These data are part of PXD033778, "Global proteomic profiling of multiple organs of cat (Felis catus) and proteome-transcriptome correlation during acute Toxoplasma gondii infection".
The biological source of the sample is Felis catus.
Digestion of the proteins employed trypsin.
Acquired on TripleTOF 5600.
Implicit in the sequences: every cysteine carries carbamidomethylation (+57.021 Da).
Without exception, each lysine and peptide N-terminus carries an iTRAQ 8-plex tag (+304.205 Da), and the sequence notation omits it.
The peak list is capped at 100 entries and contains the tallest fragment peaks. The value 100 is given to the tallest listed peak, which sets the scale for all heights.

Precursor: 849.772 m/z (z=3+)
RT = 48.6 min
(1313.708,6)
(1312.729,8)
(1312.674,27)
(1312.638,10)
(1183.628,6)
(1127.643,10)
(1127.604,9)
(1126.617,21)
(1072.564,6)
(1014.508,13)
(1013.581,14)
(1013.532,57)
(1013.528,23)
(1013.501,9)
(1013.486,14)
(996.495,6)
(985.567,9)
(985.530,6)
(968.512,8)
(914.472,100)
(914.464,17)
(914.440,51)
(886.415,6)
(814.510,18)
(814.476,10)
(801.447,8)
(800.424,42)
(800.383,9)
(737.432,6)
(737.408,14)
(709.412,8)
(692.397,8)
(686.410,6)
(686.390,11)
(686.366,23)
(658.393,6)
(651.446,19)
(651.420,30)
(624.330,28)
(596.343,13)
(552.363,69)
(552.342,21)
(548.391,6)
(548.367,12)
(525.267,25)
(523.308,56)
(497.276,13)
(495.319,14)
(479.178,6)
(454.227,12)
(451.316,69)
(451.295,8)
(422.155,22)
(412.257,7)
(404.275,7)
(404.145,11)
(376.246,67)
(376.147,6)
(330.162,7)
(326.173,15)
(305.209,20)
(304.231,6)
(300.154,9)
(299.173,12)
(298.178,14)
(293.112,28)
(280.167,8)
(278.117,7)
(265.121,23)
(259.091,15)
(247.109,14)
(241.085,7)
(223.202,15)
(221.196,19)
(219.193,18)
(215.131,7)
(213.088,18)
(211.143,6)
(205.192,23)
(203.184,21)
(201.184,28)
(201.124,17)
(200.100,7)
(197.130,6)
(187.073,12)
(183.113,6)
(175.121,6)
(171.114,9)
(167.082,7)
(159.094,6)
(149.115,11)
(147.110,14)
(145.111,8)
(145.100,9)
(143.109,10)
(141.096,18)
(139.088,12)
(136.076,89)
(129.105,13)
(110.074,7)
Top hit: AFYNNVLGEYEEYVTK - 99%
PTMs: only the fixed ones; Theoretical neutral mass: 2546.3154 Da; Intensity explained: 39%; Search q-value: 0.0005; Source protein: Ornithine aminotransferase (OAT, A0ABI7WPD1); Position in protein: 114-129; Organism: Felis catus
Peak assignments: 136.076 [imm. Y]; 300.154 [LGE internal]; 305.209 [tag ion]; 376.246 [b1+]; 404.145 [EYE-H2O internal]; 422.155 [EYE internal]; 451.316 [y1+]; 479.178 [GEYE internal]; 495.319 [a2+]; 523.308 [b2+]; 552.363 [y2+]; 651.446 [y3+]; 658.393 [a3+]; 686.390 [b3+]; 800.424 [b4+]; 814.510 [y4+]; 914.464 [b5+]; 985.530 [a6+]; 996.495 [b6-NH3+]; 1013.532 [b6+]; 1072.564 [y6+]; 1126.617 [b7+]; 1183.628 [b8+]; 1312.674 [b9+]